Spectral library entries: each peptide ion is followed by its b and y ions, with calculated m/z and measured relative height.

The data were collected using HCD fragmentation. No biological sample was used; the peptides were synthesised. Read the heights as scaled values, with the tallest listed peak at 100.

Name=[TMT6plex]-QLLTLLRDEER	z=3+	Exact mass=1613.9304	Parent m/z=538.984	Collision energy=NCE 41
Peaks
(175.119 100) y1
(304.162 29) y2
(358.229 51) b1
(409.212 4) y6++
(433.204 33) y3
(465.754 2) y7++
(471.313 60) b2
(516.278 3) y8++
(534.361 5) b7++
(548.231 23) y4
(572.820 5) y9++
(584.397 33) b3
(591.874 16) b8++
(629.362 9) y10++
(656.395 11) b9++
(685.445 35) b4
(720.917 19) b10++
(798.529 11) b5
(911.613 3) b6
(1031.548 2) y8
(1257.716 4) y10

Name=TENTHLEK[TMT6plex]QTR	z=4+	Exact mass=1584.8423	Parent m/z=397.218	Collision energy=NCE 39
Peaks
(175.119 16) y1
(231.098 4) b2
(276.167 4) y2
(380.894 29) y7+++
(381.245 26) y4++
(404.225 4) y3
(414.577 5) y8+++
(445.766 54) y5++
(452.591 2) y9+++
(502.309 100) y6++
(570.838 34) y7++
(621.362 10) y8++
(890.526 1) y5
(1003.610 1) y6

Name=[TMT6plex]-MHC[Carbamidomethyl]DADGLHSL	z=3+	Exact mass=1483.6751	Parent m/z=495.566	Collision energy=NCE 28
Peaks
(110.071 75) imm H
(132.102 8) y1
(219.134 28) y2
(249.638 17) b2++
(329.654 20) b3++
(356.193 19) y3
(361.211 17) b1
(387.167 94) b4++
(414.198 4) y8++
(422.686 26) b5++
(469.277 2) y4
(480.199 33) b6++
(494.214 19) y9++
(498.270 59) b2
(508.710 100) b7++
(526.298 14) y5
(562.743 1) y10++
(565.252 27) b8++
(633.781 10) b9++
(641.325 14) y6
(712.362 15) y7
(773.327 2) b4
(827.389 10) y8
(987.420 4) y9
(1016.413 4) b7
(1129.497 6) b8

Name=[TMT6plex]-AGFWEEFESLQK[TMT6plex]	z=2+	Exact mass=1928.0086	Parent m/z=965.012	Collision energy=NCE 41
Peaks
(301.207 68) b1
(358.229 81) b2
(376.276 87) y1
(504.334 61) y2
(505.297 100) b3
(617.418 26) y3
(691.377 51) b4
(704.450 51) y4
(820.419 68) b5
(833.493 22) y5
(949.462 75) b6
(980.561 21) y6
(1096.530 26) b7
(1109.604 14) y7
(1225.573 30) b8
(1238.647 11) y8
(1312.605 20) b9
(1424.726 5) y9
(1425.689 10) b10
(1553.747 2) b11
(1571.794 3) y10
(1628.816 3) y11

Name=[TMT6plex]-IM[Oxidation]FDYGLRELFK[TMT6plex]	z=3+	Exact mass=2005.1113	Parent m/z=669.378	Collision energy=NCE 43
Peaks
(343.254 33) b1
(376.276 37) y1
(461.290 4) y5++
(490.290 6) b2
(517.832 3) y6++
(523.344 33) y2
(546.342 4) y7++
(627.874 100) y8++
(636.428 17) y3
(685.388 4) y9++
(752.385 8) b4
(758.922 6) y10++
(765.471 16) y4
(915.448 2) b5
(972.470 3) b6

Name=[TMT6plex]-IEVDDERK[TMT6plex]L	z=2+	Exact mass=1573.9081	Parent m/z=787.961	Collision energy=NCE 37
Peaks
(343.254 43) b1
(387.755 21) y4++
(445.269 13) y5++
(472.297 43) b2
(489.360 18) y2
(543.785 7) b7++
(552.317 9) y7++
(571.365 11) b3
(616.838 5) y8++
(645.461 22) y3
(686.392 48) b4
(722.414 14) b8++
(774.503 100) y4
(801.419 71) b5
(889.530 35) y5
(930.462 10) b6
(1004.557 8) y6
(1086.563 8) b7
(1103.626 18) y7
(1232.668 19) y8

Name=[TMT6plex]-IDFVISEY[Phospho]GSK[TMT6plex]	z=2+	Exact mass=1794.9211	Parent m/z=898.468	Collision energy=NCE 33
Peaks
(343.254 41) b1
(376.276 38) y1
(458.281 100) b2
(463.308 9) y2
(520.329 19) y3
(605.350 44) b3
(704.418 66) b4
(763.359 19) y4
(817.502 53) b5
(892.401 7) y5
(904.534 10) b6
(979.434 59) y6
(1033.577 11) b7
(1092.518 33) y7
(1191.586 12) y8
(1276.606 5) b8
(1338.654 22) y9
(1420.660 2) b10
(1453.681 17) y10

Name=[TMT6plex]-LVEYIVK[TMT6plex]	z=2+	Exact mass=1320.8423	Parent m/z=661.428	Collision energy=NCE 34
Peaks
(343.254 100) b1
(376.276 79) y1
(442.323 64) b2
(475.344 63) y2
(571.365 67) b3
(588.428 43) y3
(734.429 64) b4
(751.492 65) y4
(847.513 63) b5
(880.534 73) y5
(946.581 43) b6
(979.603 88) y6

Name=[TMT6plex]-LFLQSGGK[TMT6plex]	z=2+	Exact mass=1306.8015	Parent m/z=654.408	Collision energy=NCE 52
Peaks
(343.254 100) b1
(376.276 8) y1
(433.297 6) y2
(490.319 47) y3
(577.351 9) y4
(603.407 7) b3
(705.409 2) y5
(731.465 2) b4
(818.493 2) y6

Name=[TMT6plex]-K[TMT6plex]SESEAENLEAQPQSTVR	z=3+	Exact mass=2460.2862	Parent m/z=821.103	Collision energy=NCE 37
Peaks
(175.119 51) y1
(274.187 10) y2
(294.218 7) b1++
(337.734 7) b2++
(344.193 2) y6++
(375.235 6) y3
(402.255 35) b3++
(445.771 27) b4++
(462.267 14) y4
(510.292 100) b5++
(545.811 51) b6++
(587.428 11) b1
(590.326 9) y5
(610.332 63) b7++
(667.354 59) b8++
(674.460 4) b2
(687.378 44) y6
(723.896 6) b9++
(788.417 3) b10++
(803.503 6) b3